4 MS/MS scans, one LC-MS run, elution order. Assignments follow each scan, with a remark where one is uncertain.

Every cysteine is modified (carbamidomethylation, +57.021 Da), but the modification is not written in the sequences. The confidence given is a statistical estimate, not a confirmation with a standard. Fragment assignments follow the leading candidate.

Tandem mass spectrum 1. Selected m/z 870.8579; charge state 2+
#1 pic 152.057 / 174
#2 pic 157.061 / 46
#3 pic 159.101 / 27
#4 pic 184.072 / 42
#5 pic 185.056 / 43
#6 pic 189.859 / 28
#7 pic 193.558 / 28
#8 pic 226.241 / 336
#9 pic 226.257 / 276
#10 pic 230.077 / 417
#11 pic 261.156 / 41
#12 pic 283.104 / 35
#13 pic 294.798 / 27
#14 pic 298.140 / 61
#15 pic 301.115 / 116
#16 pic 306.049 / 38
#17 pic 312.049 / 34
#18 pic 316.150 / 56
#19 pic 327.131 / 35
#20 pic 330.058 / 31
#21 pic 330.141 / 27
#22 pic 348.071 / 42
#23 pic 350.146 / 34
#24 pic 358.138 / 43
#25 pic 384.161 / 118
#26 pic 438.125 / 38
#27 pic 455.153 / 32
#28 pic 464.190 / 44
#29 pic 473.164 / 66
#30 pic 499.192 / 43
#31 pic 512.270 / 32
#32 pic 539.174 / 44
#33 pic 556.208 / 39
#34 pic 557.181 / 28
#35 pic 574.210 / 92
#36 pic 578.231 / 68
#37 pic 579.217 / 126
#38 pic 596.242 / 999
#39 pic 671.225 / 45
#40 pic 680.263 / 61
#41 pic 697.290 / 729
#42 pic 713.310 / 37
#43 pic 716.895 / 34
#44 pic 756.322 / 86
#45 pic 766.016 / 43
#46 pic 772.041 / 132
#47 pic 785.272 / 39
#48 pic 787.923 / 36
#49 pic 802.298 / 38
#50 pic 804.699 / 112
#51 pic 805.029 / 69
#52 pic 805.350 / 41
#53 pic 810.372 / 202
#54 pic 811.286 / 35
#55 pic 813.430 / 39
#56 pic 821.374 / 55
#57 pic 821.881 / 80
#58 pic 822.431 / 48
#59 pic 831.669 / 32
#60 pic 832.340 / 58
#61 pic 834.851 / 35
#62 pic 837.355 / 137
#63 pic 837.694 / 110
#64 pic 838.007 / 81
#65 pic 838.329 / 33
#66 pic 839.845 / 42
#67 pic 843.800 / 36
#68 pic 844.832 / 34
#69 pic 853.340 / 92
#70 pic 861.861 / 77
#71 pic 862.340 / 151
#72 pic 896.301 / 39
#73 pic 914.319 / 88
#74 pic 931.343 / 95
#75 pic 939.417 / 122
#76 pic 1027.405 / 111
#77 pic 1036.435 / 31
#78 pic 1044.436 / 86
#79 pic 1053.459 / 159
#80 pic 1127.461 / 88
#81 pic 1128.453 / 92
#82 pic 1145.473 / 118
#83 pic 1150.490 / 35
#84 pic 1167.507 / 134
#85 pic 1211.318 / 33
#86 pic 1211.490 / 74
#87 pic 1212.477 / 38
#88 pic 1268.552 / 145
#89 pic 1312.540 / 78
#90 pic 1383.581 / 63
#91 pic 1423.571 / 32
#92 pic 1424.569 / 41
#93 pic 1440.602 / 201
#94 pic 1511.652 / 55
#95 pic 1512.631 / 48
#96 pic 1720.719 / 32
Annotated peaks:
b2	230.077
b3-18	283.104
b3	301.115
a4	330.141
internal PDH	350.146
b4	358.138
y3	384.161
b5-18	455.153
internal PDHN	464.190
b5	473.164
y4	499.192
b6-18	556.208
b6-17	557.181
b6	574.210
y5-18	578.231
y5-17	579.217
y5	596.242
b7-17	671.225
y6-17	680.263
y6	697.290
y14^2	756.322
b8-17	785.272
b8	802.298
y7	810.372
precursor-18^2	861.861
precursor-17^2	862.340
b9-17	914.319
b9	931.343
y8	939.417
b10-17	1027.405
y9-17	1036.435
b10	1044.436
y9	1053.459
b11-18	1127.461
b11-17	1128.453
b11	1145.473
y10-17	1150.490
y10	1167.507
y11	1268.552
y12	1383.581
y13-17	1423.571
y13-17 M+1	1424.569
y13	1440.602
y14	1511.652
Candidates, best first:
1. NN[+0.9840]AGDTNNEITPDHNN | 70%
2. N[+0.9840]NAGDTNNEITPDHNN | 30%
These differ only in where the modification sits.

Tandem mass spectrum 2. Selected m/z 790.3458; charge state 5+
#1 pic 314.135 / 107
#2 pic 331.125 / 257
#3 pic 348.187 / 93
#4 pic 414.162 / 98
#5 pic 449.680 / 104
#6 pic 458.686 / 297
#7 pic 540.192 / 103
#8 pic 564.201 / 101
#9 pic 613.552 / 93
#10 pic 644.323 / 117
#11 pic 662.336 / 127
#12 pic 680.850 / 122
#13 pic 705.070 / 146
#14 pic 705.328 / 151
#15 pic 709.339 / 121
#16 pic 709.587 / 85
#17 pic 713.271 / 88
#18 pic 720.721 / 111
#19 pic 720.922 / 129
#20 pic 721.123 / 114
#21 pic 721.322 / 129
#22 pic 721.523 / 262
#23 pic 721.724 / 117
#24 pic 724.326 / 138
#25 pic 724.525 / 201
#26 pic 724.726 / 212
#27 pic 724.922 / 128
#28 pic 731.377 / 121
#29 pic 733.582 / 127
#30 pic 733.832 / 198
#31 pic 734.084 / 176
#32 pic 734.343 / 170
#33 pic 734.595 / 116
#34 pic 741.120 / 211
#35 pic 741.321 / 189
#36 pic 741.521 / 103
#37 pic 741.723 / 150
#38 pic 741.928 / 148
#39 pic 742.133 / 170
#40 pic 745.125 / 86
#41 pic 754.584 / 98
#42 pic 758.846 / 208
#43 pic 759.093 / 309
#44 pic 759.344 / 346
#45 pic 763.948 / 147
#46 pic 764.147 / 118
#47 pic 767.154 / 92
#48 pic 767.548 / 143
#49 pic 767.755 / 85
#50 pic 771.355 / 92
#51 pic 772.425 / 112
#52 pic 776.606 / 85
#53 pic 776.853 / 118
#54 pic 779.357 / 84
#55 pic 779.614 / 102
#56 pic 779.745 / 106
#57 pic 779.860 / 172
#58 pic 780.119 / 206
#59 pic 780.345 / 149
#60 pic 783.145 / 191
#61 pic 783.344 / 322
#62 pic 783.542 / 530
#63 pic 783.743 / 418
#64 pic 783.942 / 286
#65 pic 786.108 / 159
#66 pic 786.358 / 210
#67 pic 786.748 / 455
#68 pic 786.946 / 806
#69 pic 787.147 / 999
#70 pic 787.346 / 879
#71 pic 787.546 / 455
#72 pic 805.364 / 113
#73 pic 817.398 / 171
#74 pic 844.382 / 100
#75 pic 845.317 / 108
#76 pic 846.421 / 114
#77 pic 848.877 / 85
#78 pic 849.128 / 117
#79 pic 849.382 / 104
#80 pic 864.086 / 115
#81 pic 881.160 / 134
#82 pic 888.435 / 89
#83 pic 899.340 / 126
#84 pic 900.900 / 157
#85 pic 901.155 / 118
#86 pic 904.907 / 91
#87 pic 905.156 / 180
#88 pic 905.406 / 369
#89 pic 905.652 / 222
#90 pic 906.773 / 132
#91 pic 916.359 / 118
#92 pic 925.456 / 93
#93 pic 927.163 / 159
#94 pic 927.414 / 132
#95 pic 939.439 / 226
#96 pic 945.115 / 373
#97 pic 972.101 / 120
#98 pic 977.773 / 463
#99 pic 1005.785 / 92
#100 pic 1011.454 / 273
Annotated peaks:
b3	331.125
y3	348.187
b5-17	540.192
y12^2	680.850
b7-18	713.271
y35^5	724.326
y35^5 M+1	724.525
y35^5 M+2	724.726
y35^5 M+3	724.922
y13^2	731.377
precursor-18^5	786.748
precursor-17^5	786.946
precursor-17^5 M+1	787.147
precursor-17^5 M+2	787.346
precursor-17^5 M+3	787.546
y23^3	817.398
b8	845.317
y15^2	846.421
b9-17	899.340
b9	916.359
y17^2	925.456
y27^3	939.439
y28^3	977.773
y29^3	1011.454
Candidates, best first:
1. QDSPESSNATN[+0.9840]GAAS[+79.9663]PHASAHSATETPNHEHLSVVNSK | 60%

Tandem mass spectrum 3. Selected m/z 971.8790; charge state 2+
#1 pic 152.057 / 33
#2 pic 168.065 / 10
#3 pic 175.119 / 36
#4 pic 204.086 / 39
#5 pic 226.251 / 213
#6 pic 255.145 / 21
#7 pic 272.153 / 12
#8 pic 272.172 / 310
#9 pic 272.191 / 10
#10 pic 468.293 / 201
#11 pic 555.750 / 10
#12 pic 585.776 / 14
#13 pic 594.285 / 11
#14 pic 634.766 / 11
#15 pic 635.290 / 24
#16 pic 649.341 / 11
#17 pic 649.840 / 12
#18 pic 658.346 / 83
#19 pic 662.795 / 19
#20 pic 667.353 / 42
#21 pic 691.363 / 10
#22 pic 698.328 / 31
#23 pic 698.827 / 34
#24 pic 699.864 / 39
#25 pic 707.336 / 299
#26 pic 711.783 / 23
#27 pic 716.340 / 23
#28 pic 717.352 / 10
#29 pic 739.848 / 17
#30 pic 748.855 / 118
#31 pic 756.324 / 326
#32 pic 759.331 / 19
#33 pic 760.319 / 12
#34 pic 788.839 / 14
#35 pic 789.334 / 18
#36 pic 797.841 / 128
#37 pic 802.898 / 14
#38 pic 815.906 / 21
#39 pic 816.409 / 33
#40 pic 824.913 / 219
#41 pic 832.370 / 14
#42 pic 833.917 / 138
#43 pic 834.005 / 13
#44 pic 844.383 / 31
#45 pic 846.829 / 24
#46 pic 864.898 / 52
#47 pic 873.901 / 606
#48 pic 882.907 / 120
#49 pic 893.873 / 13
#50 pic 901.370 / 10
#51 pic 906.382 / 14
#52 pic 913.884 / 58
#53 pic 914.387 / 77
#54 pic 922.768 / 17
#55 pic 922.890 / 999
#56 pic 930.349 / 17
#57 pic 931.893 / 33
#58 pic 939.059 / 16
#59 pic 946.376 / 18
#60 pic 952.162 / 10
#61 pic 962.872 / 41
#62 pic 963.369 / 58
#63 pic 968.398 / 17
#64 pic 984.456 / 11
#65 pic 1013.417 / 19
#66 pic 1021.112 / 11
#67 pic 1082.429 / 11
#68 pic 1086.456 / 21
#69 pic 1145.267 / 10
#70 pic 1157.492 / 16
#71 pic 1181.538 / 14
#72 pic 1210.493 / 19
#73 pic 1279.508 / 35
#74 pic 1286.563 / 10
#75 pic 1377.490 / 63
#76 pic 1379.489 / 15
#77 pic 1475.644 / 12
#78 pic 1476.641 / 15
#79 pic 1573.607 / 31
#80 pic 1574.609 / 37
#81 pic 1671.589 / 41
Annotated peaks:
y1	175.119
y2-17	255.145
y2	272.172
y4	468.293
y10-98^2	594.285
y10-17^2	634.766
y5	635.290
y12-98^2	707.336
y12^2	756.324
b7-98	759.331
y13-98^2	797.841
y7-98	832.370
y13^2	846.829
precursor-98^2	922.890
y7	930.349
precursor-18^2	962.872
precursor-17^2	963.369
b8	1013.417
b9-98	1082.429
y8	1086.456
y9	1157.492
b10-98	1210.493
b11-98	1377.490
b13-98	1573.607
b13-98 M+1	1574.609
b13	1671.589
Candidates, best first:
1. SYT[+79.9663]PEQARS[+79.9663]QS[+79.9663]PVPR | 98%
Molecular formula: C72H118N23O34P3 | Monoisotopic mass: 1941.7424 Da | Order not shown by the fragments: S1-Y2, P4-Q6, S9-Q10, P12-V13

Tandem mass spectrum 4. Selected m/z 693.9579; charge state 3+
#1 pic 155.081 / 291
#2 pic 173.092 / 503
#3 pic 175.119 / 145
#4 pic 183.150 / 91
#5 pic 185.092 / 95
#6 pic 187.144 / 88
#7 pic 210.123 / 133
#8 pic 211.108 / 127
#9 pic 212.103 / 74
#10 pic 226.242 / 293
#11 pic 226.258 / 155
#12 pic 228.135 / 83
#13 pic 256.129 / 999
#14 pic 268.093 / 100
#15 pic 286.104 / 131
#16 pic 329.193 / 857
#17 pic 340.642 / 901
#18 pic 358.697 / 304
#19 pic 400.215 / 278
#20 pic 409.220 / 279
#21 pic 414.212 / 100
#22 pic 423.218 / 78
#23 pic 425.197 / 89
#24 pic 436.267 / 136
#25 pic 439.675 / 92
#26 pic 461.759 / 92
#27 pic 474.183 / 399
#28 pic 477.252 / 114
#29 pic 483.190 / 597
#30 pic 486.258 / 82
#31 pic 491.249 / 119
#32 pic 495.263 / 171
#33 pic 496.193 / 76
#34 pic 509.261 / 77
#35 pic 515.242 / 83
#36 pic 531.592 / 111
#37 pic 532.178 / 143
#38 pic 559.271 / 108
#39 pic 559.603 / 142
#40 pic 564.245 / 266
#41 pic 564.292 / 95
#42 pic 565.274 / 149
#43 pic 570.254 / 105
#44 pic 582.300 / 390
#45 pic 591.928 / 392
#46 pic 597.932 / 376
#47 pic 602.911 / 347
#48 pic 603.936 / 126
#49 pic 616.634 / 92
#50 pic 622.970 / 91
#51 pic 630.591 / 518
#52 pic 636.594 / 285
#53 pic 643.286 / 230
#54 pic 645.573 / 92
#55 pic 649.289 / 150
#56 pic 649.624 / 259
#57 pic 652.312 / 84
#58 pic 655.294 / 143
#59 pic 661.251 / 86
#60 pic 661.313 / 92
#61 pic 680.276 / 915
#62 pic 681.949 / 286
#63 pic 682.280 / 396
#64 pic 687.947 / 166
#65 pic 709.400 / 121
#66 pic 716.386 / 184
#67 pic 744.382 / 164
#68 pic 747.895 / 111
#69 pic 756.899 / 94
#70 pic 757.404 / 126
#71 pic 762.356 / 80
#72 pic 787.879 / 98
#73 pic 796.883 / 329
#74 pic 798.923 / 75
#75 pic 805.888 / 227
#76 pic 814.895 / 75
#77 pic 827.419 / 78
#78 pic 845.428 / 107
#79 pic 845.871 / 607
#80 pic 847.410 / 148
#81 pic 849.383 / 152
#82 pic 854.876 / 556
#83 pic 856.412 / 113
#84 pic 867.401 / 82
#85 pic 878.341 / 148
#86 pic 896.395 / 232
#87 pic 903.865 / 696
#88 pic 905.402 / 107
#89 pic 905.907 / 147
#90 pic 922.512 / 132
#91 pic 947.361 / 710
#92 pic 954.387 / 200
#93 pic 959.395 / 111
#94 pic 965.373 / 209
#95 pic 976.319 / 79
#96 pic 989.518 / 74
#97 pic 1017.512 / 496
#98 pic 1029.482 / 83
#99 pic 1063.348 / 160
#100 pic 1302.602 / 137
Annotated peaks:
b2-18	155.081
b2	173.092
y1	175.119
internal PS	185.092
b3-18	256.129
y3	329.193
y6^2	340.642
y8-98^2	439.675
y9-98^2	483.190
y4	496.193
b9^2	509.261
y9^2	532.178
y6-98	582.300
y15^3	602.911
y16^3	636.594
y6	680.276
precursor-18^3	687.947
b7-98	709.400
internal PIRS[+79.9663]PI	744.382
y15-98^2	854.876
y8-98	878.341
y15^2	903.865
y16-98^2	905.402
y16-98^2 M+1	905.907
y16^2	954.387
y9-98	965.373
y8	976.319
a9	989.518
b9	1017.512
y9	1063.348
b12-98	1302.602
Candidates, best first:
1. ATTPIRS[+79.9663]PISS[+79.9663]EPSS[+79.9663]PGR | 95%
Molecular formula: C77H133N24O37P3 | Monoisotopic mass: 2078.8476 Da | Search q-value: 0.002 | Order not shown by the fragments: A1-T2, P4-I9, S11-E12, P13-S14, P16-G17

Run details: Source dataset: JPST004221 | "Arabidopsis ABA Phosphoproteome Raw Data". organism=Arabidopsis thaliana. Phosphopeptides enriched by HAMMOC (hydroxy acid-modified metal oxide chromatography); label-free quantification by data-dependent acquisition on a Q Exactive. Recorded for this sample: strain: Col-0; genotype: wild type; material: root; treatment: abscisic acid (ABA); dose: 50 µM; time: 0 min; extract: phosphopeptide enrichment (HAMMOC). Proteins were proteolysed with trypsin. Run on Q Exactive, fragmented with HCD.